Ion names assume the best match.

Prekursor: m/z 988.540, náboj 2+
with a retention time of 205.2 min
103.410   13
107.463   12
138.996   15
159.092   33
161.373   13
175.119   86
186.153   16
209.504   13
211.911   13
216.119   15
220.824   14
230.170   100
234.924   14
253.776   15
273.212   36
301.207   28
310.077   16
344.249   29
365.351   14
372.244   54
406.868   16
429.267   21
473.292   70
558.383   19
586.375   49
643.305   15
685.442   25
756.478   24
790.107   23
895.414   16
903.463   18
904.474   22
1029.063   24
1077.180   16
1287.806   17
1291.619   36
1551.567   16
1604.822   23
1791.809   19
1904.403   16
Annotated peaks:
| m/z | ion |
|---|---|
| 175.119 | y1 +R |
| 903.463 | y8 |
| 1291.619 | y12 |
| 1604.822 | y15 +TIV |
| 301.207 | b1 +(tmt)-A |
| 372.244 | b2 +A |
| 473.292 | b3 +T |
| 586.375 | b4 +I |
| 685.442 | b5 +V |
| 756.478 | b6 +A |
| 273.212 | a1 |
| 344.249 | a2 |
| 558.383 | a4 |
| 159.092 | Imm-W |
| 230.170 | tag ion |
Proposed peptide: (tmt)-AATIVATSEGSLWGLDR
Estimated confidence: 99%
Modified residues: a TMT 6/10/11-plex tag on the N-terminus; Molecular formula: C84[13C]4H143N22[15N]O28; Explained intensity: 61%; Cleavages seen: 8 of 16; Source protein: cAMP-dependent protein kinase type II-alpha regulatory subunit (PRKAR2A, G1U522); Protein's organism: Oryctolagus cuniculus; Neutral mass: 1975.065 Da

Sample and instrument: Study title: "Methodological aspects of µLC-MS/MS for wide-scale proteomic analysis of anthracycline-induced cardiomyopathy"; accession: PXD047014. This sample is of Oryctolagus cuniculus origin. Sample conditions: strain: New Zealand White; material: left ventricular myocardium; tmt channels: daunorubicin-treated and saline control, 3 animals each. Proteolytic enzyme: trypsin. MS instrument: Q Exactive | fragmentation: HCD.